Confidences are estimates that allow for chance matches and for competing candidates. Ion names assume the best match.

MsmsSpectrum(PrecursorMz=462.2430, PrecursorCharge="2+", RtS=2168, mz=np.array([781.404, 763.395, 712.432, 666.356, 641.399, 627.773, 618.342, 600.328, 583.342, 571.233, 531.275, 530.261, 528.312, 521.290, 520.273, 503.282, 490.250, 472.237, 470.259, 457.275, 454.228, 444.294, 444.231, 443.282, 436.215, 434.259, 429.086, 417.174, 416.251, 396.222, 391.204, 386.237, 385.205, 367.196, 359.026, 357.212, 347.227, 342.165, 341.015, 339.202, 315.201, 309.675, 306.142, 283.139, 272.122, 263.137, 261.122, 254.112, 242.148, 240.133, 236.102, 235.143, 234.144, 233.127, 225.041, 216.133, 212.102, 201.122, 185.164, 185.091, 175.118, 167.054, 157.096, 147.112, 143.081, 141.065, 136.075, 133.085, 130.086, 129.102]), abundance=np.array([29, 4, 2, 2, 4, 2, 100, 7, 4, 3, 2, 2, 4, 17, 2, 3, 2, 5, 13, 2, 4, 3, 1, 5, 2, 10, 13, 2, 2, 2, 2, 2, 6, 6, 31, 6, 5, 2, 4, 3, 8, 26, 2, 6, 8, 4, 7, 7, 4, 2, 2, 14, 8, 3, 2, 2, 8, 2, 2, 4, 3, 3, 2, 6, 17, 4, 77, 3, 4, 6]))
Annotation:
147.112 → y1+
234.144 → y2+
347.227 → y3+
434.259 → y4+
521.290 → y5+
618.342 → y6+
309.675 → y6++
781.404 → y7+
391.204 → y7++
143.081 → b1+
306.142 → b2+
129.102 → y1-H2O+
130.086 → y1-NH3+
216.133 → y2-H2O+
416.251 → y4-H2O+
503.282 → y5-H2O+
600.328 → y6-H2O+
763.395 → y7-H2O+
157.096 → int PS-CO
185.091 → int PS
201.122 → int SL
233.127 → int YP-CO
254.112 → int PSS-H2O
261.122 → int YP
272.122 → int PSS
385.205 → int PSSL
472.237 → int PSSLS
136.075 → imm Y
Potential peptides:
* (carb)-VYPSSLSK - almost certain, 99%
Theoretical neutral mass: 922.4760 Da | Precursor mass error: -4.9 ppm | Matched intensity: 66% | Bond coverage: 7 of 7 | Neutral mass: 922.471 Da | Order not fixed by the main ion series: none

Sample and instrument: The sample analysed here came from Homo sapiens. Sample details: run type: fraction series; strain: HEK293; material: cells; dose: 1 mg peptide; fraction: 04. Proteolysis was carried out with trypsin. Ions fragmented via HCD.